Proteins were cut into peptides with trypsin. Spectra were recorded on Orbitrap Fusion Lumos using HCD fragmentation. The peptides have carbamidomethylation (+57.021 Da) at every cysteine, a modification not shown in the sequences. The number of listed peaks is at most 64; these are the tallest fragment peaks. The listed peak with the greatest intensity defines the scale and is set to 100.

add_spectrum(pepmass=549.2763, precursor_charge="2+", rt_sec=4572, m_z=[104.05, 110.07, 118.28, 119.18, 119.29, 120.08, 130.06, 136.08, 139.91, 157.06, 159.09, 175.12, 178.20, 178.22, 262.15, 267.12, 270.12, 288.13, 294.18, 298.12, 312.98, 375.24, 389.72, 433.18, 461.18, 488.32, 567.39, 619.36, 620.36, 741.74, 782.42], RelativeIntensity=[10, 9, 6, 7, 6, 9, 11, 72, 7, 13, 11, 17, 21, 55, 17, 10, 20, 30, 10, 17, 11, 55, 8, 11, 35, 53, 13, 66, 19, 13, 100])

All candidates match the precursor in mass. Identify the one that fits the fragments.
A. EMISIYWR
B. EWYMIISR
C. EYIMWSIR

B
Matched b and y fragment ions: 1 for A, 6 for B and 2 for C.

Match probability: 99%
Peaks accounted for: [(175.12, "y1+"), (262.15, "y2+"), (375.24, "y3+"), (488.32, "y4+"), (619.36, "y5+"), (782.42, "y6+"), (298.12, "b2-H2O+"), (461.18, "b3-H2O+"), (288.13, "a2+"), (104.05, "imm M"), (136.08, "imm Y"), (159.09, "imm W")]